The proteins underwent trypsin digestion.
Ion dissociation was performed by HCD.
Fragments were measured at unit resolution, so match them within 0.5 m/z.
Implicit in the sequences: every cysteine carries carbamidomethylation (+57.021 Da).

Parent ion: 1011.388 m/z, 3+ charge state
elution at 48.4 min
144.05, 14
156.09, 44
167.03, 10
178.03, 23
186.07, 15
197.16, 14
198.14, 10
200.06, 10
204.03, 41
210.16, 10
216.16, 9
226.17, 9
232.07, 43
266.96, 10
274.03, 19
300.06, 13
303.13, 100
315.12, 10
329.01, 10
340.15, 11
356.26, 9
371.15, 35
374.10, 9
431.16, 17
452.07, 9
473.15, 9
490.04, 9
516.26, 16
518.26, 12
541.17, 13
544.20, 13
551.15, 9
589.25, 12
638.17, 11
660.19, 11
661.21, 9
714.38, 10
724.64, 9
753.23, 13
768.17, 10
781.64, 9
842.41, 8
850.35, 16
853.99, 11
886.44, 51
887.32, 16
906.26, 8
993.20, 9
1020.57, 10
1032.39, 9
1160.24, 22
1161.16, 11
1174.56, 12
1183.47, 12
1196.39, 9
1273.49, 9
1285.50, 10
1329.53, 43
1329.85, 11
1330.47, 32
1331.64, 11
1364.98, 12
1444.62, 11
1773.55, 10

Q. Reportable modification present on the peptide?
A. No modification to report.

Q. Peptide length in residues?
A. 28 residues.

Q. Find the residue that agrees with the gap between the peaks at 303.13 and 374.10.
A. The spacing comes out at 70.97. That corresponds to alanine (A), residue mass 71.04.

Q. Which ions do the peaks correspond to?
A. y1+ at 156.09, y3+ at 371.15, y3++ at 186.07, y4+ at 518.26, y5+ at 589.25, y6+ at 660.19, y8+ at 886.44, y12+ at 1329.53, y13+ at 1444.62, y18++ at 993.20, y24++ at 1329.85, b2+ at 232.07, b3+ at 303.13, b4+ at 374.10, b5+ at 431.16, b5++ at 216.16, b6+ at 544.20, y19-H2O++ at 1032.39, a2+ at 204.03, a6+ at 516.26, y8+ M+1 at 887.32

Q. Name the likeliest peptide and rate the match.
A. CAAAGICCSPDGCHADPACDPEAAFSQH (99%)

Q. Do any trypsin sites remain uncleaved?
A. Missed cleavages: none.